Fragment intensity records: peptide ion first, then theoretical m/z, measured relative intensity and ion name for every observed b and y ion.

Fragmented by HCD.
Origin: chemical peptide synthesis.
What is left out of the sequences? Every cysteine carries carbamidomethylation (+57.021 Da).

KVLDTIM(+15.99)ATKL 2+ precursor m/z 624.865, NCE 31
[228.171]=23.7 = b2
[260.197]=39.5 = y2
[341.255]=18.4 = b3
[361.245]=10.5 = y3
[409.228]=7.9 = b7++
[432.282]=13.2 = y4
[456.282]=15.8 = b4
[557.329]=7.9 = b5
[559.318]=5.3 = b10++
[579.317]=21.1 = y5
[670.413]=18.4 = b6
[692.401]=10.5 = y6
[793.449]=29.0 = y7
[817.449]=13.2 = b7
[888.486]=15.8 = b8
[908.476]=50.0 = y8
[989.534]=34.2 = b9
[1021.560]=100.0 = y9
[1120.628]=31.6 = y10

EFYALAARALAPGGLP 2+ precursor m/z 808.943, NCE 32
[116.071]=51.0 = y1
[229.155]=7.0 = y2
[277.118]=14.0 = b2
[343.198]=2.0 = y4
[440.182]=8.0 = b3
[440.250]=34.0 = y5
[497.261]=2.0 = b9++
[511.219]=5.0 = b4
[511.287]=11.0 = y6
[553.803]=1.0 = b10++
[624.303]=2.0 = b5
[694.870]=2.0 = b14++
[695.340]=3.0 = b6
[751.412]=1.0 = b15++
[851.510]=5.0 = y9
[993.584]=16.0 = y11
[1106.599]=41.0 = b10
[1177.636]=100.0 = b11
[1331.711]=2.0 = b13
[1340.769]=3.0 = y14
[1388.732]=26.0 = b14
[1501.816]=18.0 = b15

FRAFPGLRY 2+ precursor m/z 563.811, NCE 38
[182.081]=46.0 = y1
[303.174]=9.0 = y5++
[304.177]=27.0 = b2
[310.171]=16.0 = b5++
[338.182]=8.0 = y2
[375.214]=10.0 = b3
[451.266]=7.0 = y3
[473.275]=25.0 = b8++
[490.277]=13.0 = y8++
[508.288]=11.0 = y4
[522.282]=37.0 = b4
[605.341]=90.0 = y5
[676.357]=70.0 = b6
[752.409]=30.0 = y6
[789.441]=37.0 = b7
[823.446]=100.0 = y7

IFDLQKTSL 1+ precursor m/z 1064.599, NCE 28
[261.160]=10.0 = b2
[376.187]=75.0 = b3
[448.277]=70.0 = y4
[489.271]=33.0 = b4
[576.335]=20.0 = y5
[617.329]=44.0 = b5
[689.419]=16.0 = y6
[745.424]=24.0 = b6
[804.446]=13.0 = y7
[846.472]=100.0 = b7
[933.504]=30.0 = b8
[951.515]=10.0 = y8

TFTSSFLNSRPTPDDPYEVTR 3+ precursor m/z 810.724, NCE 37
[175.119]=12.0 = y1
[249.123]=23.0 = b2
[276.167]=3.0 = y2
[350.171]=3.0 = b3
[375.235]=8.0 = y3
[504.278]=2.0 = y4
[546.254]=1.0 = y9++
[667.341]=2.0 = y5
[723.355]=1.0 = y12++
[764.394]=100.0 = y6
[766.871]=3.0 = y13++
[823.892]=6.0 = y14++
[879.421]=10.0 = y7
[880.434]=12.0 = y15++
[953.968]=5.0 = y16++
[997.484]=7.0 = y17++
[1041.000]=7.0 = y18++
[1091.500]=16.0 = y9
[1289.601]=7.0 = y11

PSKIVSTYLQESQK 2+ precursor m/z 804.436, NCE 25
[313.187]=50.0 = b3
[362.203]=16.7 = y3
[426.271]=66.7 = b4
[491.246]=8.3 = y4
[525.340]=50.0 = b5
[612.372]=8.3 = b6
[619.305]=16.7 = y5
[712.393]=33.3 = y12++
[713.419]=8.3 = b7
[732.389]=16.7 = y6
[755.909]=16.7 = y13++
[876.483]=16.7 = b8
[895.452]=25.0 = y7
[996.500]=25.0 = y8
[1083.532]=100.0 = y9
[1182.600]=91.7 = y10
[1246.668]=8.3 = b11
[1295.684]=50.0 = y11

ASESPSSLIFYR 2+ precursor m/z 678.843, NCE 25
[159.076]=20.0 = b2
[175.119]=6.0 = y1
[288.119]=12.0 = b3
[338.182]=9.0 = y2
[375.151]=27.0 = b4
[472.204]=1.0 = b5
[485.251]=27.0 = y3
[491.771]=55.0 = y8++
[535.287]=22.0 = y9++
[598.335]=18.0 = y4
[599.809]=3.0 = y10++
[643.325]=3.0 = y11++
[711.419]=8.0 = y5
[759.352]=2.0 = b8
[798.451]=8.0 = y6
[872.436]=3.0 = b9
[885.483]=11.0 = y7
[982.536]=100.0 = y8
[1069.568]=32.0 = y9
[1198.610]=7.0 = y10

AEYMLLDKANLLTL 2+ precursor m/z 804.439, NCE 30
[132.102]=9.0 = y1
[201.087]=36.0 = b2
[233.150]=100.0 = y2
[346.234]=5.0 = y3
[364.150]=72.0 = b3
[495.191]=20.0 = b4
[518.263]=2.0 = b9++
[575.284]=13.0 = b10++
[608.275]=26.0 = b5
[631.826]=10.0 = b11++
[721.359]=14.0 = b6
[738.892]=6.0 = b13++
[772.493]=4.0 = y7
[836.386]=6.0 = b7
[887.520]=14.0 = y8
[1000.604]=17.0 = y9
[1035.518]=13.0 = b9
[1113.688]=11.0 = y10
[1149.561]=41.0 = b10
[1244.728]=5.0 = y11
[1262.645]=28.0 = b11
[1375.729]=6.0 = b12

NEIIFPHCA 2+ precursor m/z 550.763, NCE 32
[244.093]=72.0 = b2
[250.086]=13.0 = y2
[357.177]=40.0 = b3
[387.145]=51.0 = y3
[470.261]=4.0 = b4
[484.197]=100.0 = y4
[631.266]=37.0 = y5
[744.350]=31.0 = y6
[857.434]=21.0 = y7
[986.476]=2.0 = y8

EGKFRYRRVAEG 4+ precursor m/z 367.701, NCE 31
[187.071]=40.7 = b2
[336.190]=5.1 = y8+++
[344.198]=6.8 = y6++
[385.212]=49.1 = y9+++
[398.228]=3.4 = b9+++
[421.907]=13.6 = b10+++
[425.730]=6.8 = y7++
[427.911]=32.2 = y10+++
[446.918]=100.0 = y11+++
[464.921]=5.1 = b11+++
[469.254]=1.7 = b7++
[531.289]=10.2 = y5
[547.304]=3.4 = b8++
[577.315]=3.4 = y9++

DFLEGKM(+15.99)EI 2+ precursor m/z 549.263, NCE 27
[132.102]=14.1 = y1
[263.103]=100.0 = b2
[297.152]=1.3 = y5++
[376.187]=30.8 = b3
[408.180]=9.0 = y3
[418.215]=35.9 = y7++
[419.194]=2.6 = b7++
[483.715]=3.8 = b8++
[491.749]=2.6 = y8++
[505.229]=9.0 = b4
[536.275]=5.1 = y4
[593.296]=59.0 = y5
[722.339]=59.0 = y6
[835.423]=47.4 = y7
[837.381]=5.1 = b7
[966.424]=16.7 = b8